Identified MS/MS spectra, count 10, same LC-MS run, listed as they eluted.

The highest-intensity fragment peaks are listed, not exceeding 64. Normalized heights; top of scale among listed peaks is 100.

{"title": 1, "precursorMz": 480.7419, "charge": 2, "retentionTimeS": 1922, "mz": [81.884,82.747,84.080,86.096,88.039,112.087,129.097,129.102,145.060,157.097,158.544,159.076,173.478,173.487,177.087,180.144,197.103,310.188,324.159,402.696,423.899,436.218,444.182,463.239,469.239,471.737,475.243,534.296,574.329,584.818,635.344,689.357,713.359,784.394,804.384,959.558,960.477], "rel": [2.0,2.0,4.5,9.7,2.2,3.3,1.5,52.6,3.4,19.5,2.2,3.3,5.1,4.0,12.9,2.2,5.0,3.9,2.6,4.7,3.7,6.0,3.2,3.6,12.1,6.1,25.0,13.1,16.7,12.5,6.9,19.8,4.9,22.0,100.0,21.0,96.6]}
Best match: GVDDGRLASA
Reliability: very strong, 99%
Mods: none; Precursor error: +2.1 ppm; Intensity explained: 74%; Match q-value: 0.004; Protein's organism: Homo sapiens; Neutral mass: 959.469 Da; Order not fixed by the main ion series: G1-V2, G5-L7
Fragment ions: 804.38: y8, 960.48: precursor, 129.10: a2, 784.39: b8, 689.36: y7, 157.10: b2, 574.33: y6, 177.09: y2, 86.10: L/I immonium, 471.74: precursor-H2O++, 436.22: b9++, 713.36: b7, 402.70: y8++, 159.08: y2-H2O, 112.09: R-NH3 immonium, 444.18: int(DDGR), 88.04: D immonium

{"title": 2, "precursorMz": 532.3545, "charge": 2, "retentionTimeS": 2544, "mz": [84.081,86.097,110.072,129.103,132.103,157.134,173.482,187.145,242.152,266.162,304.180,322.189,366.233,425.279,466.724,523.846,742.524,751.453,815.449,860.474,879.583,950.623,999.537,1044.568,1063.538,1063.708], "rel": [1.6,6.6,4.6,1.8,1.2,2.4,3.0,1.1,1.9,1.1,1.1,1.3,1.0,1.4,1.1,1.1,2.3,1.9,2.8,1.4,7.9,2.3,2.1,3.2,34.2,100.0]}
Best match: AIHKKILQL
Reliability: strong, 90%
Mods: none; Precursor error: +2.9 ppm; Intensity explained: 17%; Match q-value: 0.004; Protein's organism: Homo sapiens; Neutral mass: 1062.694 Da; Order not fixed by the main ion series: A1-I2, K4-Q8
Fragment ions: 879.58: y7, 86.10: L/I immonium, 110.07: H immonium, 157.13: a2, 742.52: y6, 242.15: y2-H2O, 84.08: K-NH3 immonium, 322.19: b3, 132.10: y1, 523.85: precursor-NH3++, 304.18: b3-H2O

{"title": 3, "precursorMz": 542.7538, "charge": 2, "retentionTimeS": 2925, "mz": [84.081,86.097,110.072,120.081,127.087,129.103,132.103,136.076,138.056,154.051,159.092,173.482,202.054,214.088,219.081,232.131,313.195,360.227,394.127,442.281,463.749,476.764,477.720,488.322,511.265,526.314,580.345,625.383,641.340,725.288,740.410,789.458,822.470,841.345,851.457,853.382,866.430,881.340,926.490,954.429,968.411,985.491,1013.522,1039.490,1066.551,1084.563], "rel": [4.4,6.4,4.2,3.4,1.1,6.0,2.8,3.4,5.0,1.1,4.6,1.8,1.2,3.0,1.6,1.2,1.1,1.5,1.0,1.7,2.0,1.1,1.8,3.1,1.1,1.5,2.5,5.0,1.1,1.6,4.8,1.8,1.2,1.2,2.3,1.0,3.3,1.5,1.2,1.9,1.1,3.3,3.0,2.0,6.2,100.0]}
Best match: AM[Oxidation]DDYLKNV
Reliability: strong, 90%
Mods: oxidation on M2; Precursor error: +2.2 ppm; Intensity explained: 11%; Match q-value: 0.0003; Protein's organism: Homo sapiens; Neutral mass: 1083.493 Da; Order not fixed by the main ion series: A1-M2, D3-L6, N8-V9
Fragment ions: 86.10: L/I immonium, 84.08: K-NH3 immonium, 136.08: Y immonium, 866.43: y7, 725.29: b6, 219.08: b2, 360.23: y3, 232.13: y2, 853.38: b7
Probably co-isolated: ASWDHTIRV, 2+, precursor 542.78. Ions: 488.32: y4, 625.38: y5, 740.41: y6, 926.49: y7, 1013.52: y8

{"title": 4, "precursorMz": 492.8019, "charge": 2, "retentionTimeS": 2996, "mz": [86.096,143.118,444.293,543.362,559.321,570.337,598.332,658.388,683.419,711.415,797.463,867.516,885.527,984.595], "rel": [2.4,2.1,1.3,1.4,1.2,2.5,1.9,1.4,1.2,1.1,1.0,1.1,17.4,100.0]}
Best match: GLRDGVLRV
Reliability: strong, 90%
Mods: none; Precursor error: +1.7 ppm; Intensity explained: 85%; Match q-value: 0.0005; Protein's organism: Homo sapiens; Neutral mass: 983.589 Da; Order not fixed by the main ion series: G1-R3, G5-V6
Fragment ions: 984.60: precursor, 570.34: a6, 86.10: L/I immonium, 143.12: a2, 598.33: b6, 658.39: y6, 543.36: y5, 683.42: a7, 711.42: b7, 867.52: b8, 797.46: y7-NH3

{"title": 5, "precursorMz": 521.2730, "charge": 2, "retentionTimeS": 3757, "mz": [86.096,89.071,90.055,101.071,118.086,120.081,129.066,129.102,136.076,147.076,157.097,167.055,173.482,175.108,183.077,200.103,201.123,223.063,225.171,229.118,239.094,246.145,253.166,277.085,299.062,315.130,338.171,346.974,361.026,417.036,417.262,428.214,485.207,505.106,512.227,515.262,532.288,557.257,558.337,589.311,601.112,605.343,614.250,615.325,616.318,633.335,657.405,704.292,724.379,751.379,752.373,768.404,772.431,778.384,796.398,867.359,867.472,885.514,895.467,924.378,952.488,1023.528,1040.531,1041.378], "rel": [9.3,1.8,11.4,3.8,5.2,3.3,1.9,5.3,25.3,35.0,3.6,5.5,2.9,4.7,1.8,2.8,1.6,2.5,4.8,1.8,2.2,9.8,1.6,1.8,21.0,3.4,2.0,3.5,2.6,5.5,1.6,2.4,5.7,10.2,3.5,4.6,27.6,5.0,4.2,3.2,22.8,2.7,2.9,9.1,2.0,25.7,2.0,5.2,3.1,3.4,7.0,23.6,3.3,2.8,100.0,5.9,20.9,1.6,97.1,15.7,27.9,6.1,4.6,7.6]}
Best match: RIFDTYVGA
Reliability: very strong, 99%
Mods: none; Precursor error: +2.3 ppm; Intensity explained: 68%; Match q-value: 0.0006; Protein's organism: Homo sapiens; Neutral mass: 1040.531 Da; Order not fixed by the main ion series: R1-F3
Fragment ions: 796.40: b6, 895.47: b7, 147.08: y2, 952.49: b8, 532.29: b4, 633.34: b5, 136.08: Y immonium, 768.40: a6, 867.47: a7, 90.06: y1, 246.15: y3, 86.10: L/I immonium, 615.33: b5-H2O, 129.10: int(VG-CO), 515.26: b4-NH3, 157.10: int(VG), 120.08: F immonium, 778.38: b6-H2O, 605.34: a5, 129.07: y2-H2O, 417.26: b3, 253.17: b2-NH3
Probably co-isolated: AQDLEM[Oxidation]YGV, 2+, precursor 521.23. Ions: 118.09: y1, 175.11: y2, 200.10: b2, 315.13: b3, 338.17: y3, 428.21: b4, 485.21: y4, 557.26: b5, 614.25: y5, 704.29: b6, 867.36: b7, 924.38: b8

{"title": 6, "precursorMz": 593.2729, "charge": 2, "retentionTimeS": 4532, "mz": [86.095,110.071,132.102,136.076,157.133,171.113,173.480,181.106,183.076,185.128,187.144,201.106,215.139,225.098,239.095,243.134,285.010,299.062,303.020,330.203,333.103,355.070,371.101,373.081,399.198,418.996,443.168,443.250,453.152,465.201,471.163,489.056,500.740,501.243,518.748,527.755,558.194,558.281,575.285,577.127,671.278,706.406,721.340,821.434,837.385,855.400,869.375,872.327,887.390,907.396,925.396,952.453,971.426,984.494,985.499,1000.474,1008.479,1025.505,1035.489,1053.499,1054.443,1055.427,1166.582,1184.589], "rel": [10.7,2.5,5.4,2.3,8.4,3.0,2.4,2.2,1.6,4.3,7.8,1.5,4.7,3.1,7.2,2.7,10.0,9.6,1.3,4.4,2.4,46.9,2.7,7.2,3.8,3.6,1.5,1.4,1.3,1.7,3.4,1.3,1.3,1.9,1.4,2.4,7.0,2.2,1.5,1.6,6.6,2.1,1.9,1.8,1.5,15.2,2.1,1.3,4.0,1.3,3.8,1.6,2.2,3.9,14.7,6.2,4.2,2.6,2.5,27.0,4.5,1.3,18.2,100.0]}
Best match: TLVEDYGM[Oxidation]EL
Reliability: strong, 90%
Mods: oxidation on M8; Precursor error: +3.5 ppm; Intensity explained: 12%; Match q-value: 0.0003; Protein's organism: Homo sapiens; Neutral mass: 1184.531 Da; Order not fixed by the main ion series: T1-L2, G7-M8
Fragment ions: 86.10: L/I immonium, 187.14: a2, 132.10: y1, 215.14: b2, 1054.44: b9, 925.40: b8, 243.13: y2-H2O, 136.08: Y immonium, 558.28: b5, 721.34: b6, 465.20: y4, 443.25: b4, 872.33: y7

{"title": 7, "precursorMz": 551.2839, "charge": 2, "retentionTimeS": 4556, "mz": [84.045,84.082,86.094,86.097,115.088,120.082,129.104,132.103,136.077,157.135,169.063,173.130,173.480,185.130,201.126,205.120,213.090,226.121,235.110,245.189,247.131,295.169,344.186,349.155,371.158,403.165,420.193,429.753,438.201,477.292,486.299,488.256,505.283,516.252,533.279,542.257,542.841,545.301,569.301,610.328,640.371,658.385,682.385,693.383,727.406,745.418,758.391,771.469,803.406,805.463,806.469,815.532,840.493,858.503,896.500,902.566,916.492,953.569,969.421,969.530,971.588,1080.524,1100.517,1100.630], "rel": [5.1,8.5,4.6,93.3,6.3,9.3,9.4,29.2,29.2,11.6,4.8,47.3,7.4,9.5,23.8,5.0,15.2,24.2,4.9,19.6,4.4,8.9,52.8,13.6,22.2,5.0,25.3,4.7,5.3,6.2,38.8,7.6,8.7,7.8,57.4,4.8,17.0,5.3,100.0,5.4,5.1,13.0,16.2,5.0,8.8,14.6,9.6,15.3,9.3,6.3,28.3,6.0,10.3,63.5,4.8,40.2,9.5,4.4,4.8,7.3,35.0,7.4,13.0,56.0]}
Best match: GQYAIPQPDL
Reliability: very strong, 99%
Mods: none; Precursor error: +2.7 ppm; Intensity explained: 41%; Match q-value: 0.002; Protein's organism: Homo sapiens; Neutral mass: 1100.553 Da; Order not fixed by the main ion series: G1-Q2, P6-Q7
Fragment ions: 569.30: y5, 86.10: L/I immonium, 533.28: b5, 344.19: y3, 136.08: Y immonium, 132.10: y1, 420.19: b4, 682.39: y6, 349.16: b3, 758.39: b7, 916.49: y8, 505.28: a5, 516.25: b5-NH3, 438.20: int(PQPD), 84.05: Q-NH3 immonium, 403.17: b4-NH3, 169.06: b2-NH3, 247.13: y2

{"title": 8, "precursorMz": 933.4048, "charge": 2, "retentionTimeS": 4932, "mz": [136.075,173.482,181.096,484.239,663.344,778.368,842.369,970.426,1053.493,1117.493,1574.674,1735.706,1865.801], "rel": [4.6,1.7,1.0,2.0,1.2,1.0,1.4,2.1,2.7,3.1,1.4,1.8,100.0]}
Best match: YQDDNLFQDEM[Oxidation]RYL
Reliability: strong, 90%
Mods: oxidation on M11; Precursor error: +0.7 ppm; Intensity explained: 95%; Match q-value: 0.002; Protein's organism: Homo sapiens; Neutral mass: 1864.795 Da; Order not fixed by the main ion series: Y1-Q2, D3-L6, D9-L14
Fragment ions: 1865.80: precursor, 136.08: Y immonium, 1117.49: y8, 1053.49: y8-CH4SO, 970.43: y7, 842.37: y6, 1574.67: y12, 663.34: y5-CH4SO, 778.37: y6-CH4SO

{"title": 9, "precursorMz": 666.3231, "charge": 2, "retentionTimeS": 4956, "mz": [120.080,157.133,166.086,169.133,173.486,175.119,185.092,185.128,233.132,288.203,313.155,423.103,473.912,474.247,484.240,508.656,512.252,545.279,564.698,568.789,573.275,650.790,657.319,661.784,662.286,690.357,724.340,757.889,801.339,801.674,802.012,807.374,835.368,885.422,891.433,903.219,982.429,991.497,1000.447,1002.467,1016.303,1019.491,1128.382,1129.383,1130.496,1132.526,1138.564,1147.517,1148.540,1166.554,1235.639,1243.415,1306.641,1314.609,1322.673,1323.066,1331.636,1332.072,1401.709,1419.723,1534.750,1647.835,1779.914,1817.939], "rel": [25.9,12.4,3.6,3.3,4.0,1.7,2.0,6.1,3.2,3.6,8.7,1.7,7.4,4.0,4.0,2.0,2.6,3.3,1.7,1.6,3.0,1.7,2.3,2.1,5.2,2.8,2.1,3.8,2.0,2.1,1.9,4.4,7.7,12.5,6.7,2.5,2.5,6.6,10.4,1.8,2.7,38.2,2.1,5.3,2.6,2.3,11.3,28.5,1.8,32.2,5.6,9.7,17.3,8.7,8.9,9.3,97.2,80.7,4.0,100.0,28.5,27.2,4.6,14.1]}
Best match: ALFDSRSNQFF
Reliability: very strong, 99%
Mods: none; Precursor error: +0.8 ppm; Intensity explained: 43%; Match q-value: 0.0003; Protein's organism: Homo sapiens; Neutral mass: 1330.632 Da; Order not fixed by the main ion series: A1-L2, S5-R6, S7-N8
Fragment ions: 1331.64: precursor, 1019.49: b9, 1166.55: b10, 1147.52: y9, 120.08: F immonium, 885.42: y7, 157.13: a2, 1138.56: a10, 1000.45: y8, 313.16: y2, 891.43: b8, 991.50: a9, 185.13: b2, 166.09: y1, 690.36: b6, 1130.50: y9-NH3, 982.43: y8-H2O, 657.32: precursor-H2O++, 1002.47: b9-NH3, 1148.54: b10-H2O

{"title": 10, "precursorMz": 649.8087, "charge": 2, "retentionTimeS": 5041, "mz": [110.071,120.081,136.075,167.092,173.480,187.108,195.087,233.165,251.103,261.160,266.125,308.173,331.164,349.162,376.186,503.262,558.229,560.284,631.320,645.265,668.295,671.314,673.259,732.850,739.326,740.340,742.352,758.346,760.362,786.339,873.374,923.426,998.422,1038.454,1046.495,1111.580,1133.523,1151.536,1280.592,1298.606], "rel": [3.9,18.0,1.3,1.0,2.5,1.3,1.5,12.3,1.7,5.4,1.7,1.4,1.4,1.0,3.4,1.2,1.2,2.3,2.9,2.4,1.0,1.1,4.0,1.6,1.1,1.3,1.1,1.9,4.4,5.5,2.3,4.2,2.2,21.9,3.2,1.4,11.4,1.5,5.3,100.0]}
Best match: FLDYEAGHLSF
Reliability: very strong, 99%
Mods: none; Precursor error: +3.8 ppm; Intensity explained: 84%; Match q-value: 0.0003; Protein's organism: Homo sapiens; Neutral mass: 1297.603 Da; Order not fixed by the main ion series: H8-L9
Fragment ions: 1298.61: precursor, 1038.45: y9, 120.08: F immonium, 233.17: a2, 1133.52: b10, 261.16: b2, 760.36: y7, 923.43: y8, 110.07: H immonium, 376.19: b3, 1046.50: b9, 631.32: y6, 560.28: y5, 266.13: int(AGH), 1151.54: y10, 195.09: int(GH), 308.17: int(GHL), 136.08: Y immonium, 503.26: y4, 742.35: y7-H2O, 739.33: b6, 167.09: int(GH-CO), 668.30: b5

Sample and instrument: The sample was taken from Homo sapiens. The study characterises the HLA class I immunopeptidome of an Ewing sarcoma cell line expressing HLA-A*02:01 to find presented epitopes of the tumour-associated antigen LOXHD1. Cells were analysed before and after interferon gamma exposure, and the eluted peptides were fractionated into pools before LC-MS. The sample: run type: fraction series; strain: SK-N-MC expressing HLA-A*02:01; material: cells; health: Ewing sarcoma; treatment: untreated; extract: HLA class I peptides (bb7.2 immunoprecipitation); fraction: 10. No digest: the peptides were measured without adding a protease. The experiment used Orbitrap Fusion as its mass spectrometer.